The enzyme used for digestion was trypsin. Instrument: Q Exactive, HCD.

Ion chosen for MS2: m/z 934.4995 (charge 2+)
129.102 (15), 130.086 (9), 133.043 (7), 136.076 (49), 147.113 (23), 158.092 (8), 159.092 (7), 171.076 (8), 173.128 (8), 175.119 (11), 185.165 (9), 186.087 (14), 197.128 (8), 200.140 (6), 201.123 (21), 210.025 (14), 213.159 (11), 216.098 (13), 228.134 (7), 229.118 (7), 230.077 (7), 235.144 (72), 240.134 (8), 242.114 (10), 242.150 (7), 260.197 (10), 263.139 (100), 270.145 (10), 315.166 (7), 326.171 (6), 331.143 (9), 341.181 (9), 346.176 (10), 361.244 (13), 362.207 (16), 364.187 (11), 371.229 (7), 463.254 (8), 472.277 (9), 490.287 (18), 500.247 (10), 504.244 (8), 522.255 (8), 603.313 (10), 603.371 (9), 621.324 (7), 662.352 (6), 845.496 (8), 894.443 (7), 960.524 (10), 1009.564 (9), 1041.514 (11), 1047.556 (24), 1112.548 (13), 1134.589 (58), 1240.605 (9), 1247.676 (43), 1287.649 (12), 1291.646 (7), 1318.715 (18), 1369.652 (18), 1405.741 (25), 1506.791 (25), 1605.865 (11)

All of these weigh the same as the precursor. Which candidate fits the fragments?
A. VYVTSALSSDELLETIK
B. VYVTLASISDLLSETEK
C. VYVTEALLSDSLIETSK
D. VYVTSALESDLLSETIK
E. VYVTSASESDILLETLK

A
Ion types: b and y; matched: 18 for A, 8 for B, 7 for C, 14 for D and 14 for E.

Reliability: almost certain, 99%
Ion assignments:
- y1, 147.11
- y2, 260.20
- y3, 361.24
- y4, 490.29
- y5, 603.37
- y7, 845.50
- y8, 960.52
- y9, 1047.56
- y10, 1134.59
- y11, 1247.68
- y12, 1318.72
- y13, 1405.74
- y14, 1506.79
- y15, 1605.87
- b2, 263.14
- b3, 362.21
- b4, 463.25
- b6, 621.32
- y1-H2O, 129.10
- y1-NH3, 130.09
- y4-H2O, 472.28
- b6-H2O, 603.31
- a2, 235.14
- internal VT-CO, 173.13
- internal VT, 201.12
- internal YVT-H2O, 346.18
- internal YVT, 364.19
- imm(Y), 136.08